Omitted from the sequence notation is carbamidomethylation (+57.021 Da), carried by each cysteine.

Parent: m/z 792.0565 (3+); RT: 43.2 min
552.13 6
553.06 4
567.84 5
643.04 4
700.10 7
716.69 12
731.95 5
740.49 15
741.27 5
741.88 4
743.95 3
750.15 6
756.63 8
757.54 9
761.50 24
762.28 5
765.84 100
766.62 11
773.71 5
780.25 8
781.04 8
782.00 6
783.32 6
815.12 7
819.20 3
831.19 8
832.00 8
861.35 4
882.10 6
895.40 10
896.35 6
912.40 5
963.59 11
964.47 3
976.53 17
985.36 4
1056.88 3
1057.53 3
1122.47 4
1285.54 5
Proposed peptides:
1. NEGSIMSVGTIYNILETFEEK: probable, 90%
Mods: none | Matched intensity: 18% | Cleavages seen: 5 of 20 | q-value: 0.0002
Ions assigned: y4 552.13, b14++ 740.49, b16++ 861.35, y7 895.40, y7 isotope 896.35, b10 or b18-H2O++ 976.53, y9 1122.47, y10 1285.54

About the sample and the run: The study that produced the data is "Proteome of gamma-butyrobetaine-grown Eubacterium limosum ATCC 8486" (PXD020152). The sample was sourced from Eubacterium limosum. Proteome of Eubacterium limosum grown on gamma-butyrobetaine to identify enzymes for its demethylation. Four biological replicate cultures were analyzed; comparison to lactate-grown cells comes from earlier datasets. Experimental condition: strain: ATCC 8486; genome: CP019962.1; material: cells; treatment: gamma-butyrobetaine as growth substrate; dose: 50 mM; medium: defined anaerobic low salt medium. Proteins were subjected to digestion with trypsin. Source instrument: Orbitrap Fusion. Fragments were measured at unit resolution, so match them within 0.5 m/z.